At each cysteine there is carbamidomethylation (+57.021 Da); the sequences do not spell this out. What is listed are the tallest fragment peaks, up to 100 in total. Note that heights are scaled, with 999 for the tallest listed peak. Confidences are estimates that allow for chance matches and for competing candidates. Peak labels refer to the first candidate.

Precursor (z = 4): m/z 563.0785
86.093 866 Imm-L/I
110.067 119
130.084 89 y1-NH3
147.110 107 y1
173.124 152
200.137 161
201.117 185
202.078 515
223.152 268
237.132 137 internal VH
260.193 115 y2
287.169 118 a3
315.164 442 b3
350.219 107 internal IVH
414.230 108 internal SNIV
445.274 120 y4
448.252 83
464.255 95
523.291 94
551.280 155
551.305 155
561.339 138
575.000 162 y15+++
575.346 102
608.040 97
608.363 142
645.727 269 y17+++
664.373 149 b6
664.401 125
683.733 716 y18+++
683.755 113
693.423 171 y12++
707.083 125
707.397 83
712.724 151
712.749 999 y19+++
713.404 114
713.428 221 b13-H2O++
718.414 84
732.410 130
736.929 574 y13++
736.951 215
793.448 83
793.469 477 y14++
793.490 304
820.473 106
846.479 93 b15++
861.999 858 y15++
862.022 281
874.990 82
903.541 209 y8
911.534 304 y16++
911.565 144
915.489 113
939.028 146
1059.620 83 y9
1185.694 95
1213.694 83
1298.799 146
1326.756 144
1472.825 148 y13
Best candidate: ISNIVHISNLVRPFTLGQLK, secure
Share of listed intensity explained: 59% | Backbone bonds with an ion: 14 of 19 | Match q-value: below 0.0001 | Species: Homo sapiens | Observed mass: 2248.285 Da | Stretches of unproven order: N9-V11, P13-T15, G17-Q18

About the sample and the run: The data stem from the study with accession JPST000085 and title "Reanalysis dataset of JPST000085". Source species: Homo sapiens. Recorded for this sample: strain: 585A1 induced pluripotent stem cell line; material: cells. Peptides were produced with trypsin as the protease. These spectra were measured on TripleTOF 5600.